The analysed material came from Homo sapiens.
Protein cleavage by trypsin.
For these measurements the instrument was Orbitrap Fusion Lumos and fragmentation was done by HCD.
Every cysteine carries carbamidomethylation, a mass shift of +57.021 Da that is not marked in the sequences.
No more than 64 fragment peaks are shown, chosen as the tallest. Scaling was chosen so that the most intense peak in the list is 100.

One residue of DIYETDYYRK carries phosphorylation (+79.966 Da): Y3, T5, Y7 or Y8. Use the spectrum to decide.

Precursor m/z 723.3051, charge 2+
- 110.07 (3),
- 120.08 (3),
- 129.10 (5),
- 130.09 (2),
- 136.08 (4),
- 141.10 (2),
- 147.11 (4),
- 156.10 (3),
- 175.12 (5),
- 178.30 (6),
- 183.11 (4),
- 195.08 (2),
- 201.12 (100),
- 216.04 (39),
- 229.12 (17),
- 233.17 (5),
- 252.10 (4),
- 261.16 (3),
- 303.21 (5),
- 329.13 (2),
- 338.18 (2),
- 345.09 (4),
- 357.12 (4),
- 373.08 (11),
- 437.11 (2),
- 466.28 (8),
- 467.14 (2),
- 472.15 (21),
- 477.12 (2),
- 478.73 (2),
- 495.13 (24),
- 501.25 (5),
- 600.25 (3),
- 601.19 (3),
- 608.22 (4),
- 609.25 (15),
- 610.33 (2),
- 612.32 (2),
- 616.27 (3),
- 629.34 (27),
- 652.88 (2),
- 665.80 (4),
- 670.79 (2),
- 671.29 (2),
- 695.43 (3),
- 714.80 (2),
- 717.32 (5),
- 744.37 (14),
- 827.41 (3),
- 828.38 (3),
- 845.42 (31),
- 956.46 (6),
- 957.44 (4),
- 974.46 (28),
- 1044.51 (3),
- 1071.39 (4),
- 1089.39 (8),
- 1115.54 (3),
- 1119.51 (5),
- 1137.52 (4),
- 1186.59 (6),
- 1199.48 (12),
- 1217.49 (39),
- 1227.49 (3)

Site = Y3; peptide = DIY(ph)ETDYYRK. Modification at Y3 explains b3 at 472.15, y6 at 845.42 and y7 at 974.46; modification at T5 does not. y4 at 629.34, y6 at 845.42 and y7 at 974.46 can be explained by Y3 but not by Y7. Looking at y4 at 629.34, y6 at 845.42 and y7 at 974.46, the match is with Y3, not with Y8.

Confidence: confident
Ion assignments:
- y1, 147.11
- y2, 303.21
- y3, 466.28
- y4, 629.34
- y5, 744.37
- y6, 845.42
- y7, 974.46
- y8, 1217.49
- y8++, 609.25
- y9++, 665.80
- b2, 229.12
- b3, 472.15
- b4, 601.19
- y1-H2O, 129.10
- y1-NH3, 130.09
- y4-NH3, 612.32
- y6-H2O, 827.41
- y7-H2O++, 478.73
- y8-H2O, 1199.48
- y8-H2O++, 600.25
- a2, 201.12
- internal IY(ph)-CO, 329.13
- internal Y(ph)E-CO, 345.09
- internal IY(ph), 357.12
- internal Y(ph)E, 373.08
- imm(Y), 136.08
- imm(Y(ph)), 216.04